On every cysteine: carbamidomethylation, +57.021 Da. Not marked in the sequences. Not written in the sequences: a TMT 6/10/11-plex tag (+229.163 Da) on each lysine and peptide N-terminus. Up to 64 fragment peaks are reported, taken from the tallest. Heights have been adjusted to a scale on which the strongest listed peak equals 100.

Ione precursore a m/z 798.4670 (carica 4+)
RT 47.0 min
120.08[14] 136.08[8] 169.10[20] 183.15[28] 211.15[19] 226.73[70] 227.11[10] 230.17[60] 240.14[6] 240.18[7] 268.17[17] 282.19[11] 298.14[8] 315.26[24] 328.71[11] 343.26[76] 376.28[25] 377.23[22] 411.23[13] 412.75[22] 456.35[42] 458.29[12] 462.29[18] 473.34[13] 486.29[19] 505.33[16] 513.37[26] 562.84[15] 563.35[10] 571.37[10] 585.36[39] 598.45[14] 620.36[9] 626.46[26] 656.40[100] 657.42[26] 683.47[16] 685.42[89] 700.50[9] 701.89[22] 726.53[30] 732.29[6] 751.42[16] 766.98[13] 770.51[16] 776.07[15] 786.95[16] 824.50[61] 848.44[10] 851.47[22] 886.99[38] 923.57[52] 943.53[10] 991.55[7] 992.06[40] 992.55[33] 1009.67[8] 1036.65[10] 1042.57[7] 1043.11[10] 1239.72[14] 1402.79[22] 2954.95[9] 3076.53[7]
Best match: ANAVAPAVIATPLAEAVYDDEFKK, 99%
Mods: only the fixed ones | Formula: C138[13C]12H239N30[15N]3O42 | Cleavages seen: 17 of 23 | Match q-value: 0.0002 | Protein match: Tropinone reductase homolog At1g07440 (At1g07440, P0DKI3) | Protein positions: 189-212 | Organism: Arabidopsis thaliana | Neutral mass: 3189.839 Da | Order not shown by the fragments: A1-A3, P6-A7, A10-T11, E21-K23
Peak assignments: {"120.08": "imm F", "136.08": "imm Y", "169.10": "int AP", "183.15": "int PL-CO", "211.15": "int PL", "230.17": "intact tag", "240.14": "int APA", "268.17": "int VAP", "282.19": "int PLA", "376.28": "y(1)", "411.23": "int PLAE", "486.29": "b(3)", "505.33": "y(4)^2", "562.84": "y(5)^2", "563.35": "y(5)^2 iso1", "585.36": "b(4)", "620.36": "y(6)^2", "656.40": "b(5)", "657.42": "b(5) iso1", "701.89": "y(7)^2", "751.42": "y(8)^2", "786.95": "y(9)^2", "824.50": "b(7)", "851.47": "y(10)^2", "886.99": "y(11)^2", "923.57": "b(8)", "943.53": "y(12)^2", "992.06": "y(13)^2", "992.55": "y(13)^2 iso1", "1009.67": "y(4)", "1036.65": "b(9)", "1239.72": "y(6)", "1402.79": "y(7)"}

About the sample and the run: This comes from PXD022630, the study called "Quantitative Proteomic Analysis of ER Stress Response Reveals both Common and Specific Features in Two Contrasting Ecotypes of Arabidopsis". Sampled organism(s): Arabidopsis thaliana. Sample details: material: whole seedlings. The digestion used trypsin. Instrument = Q Exactive; fragmentation = HCD.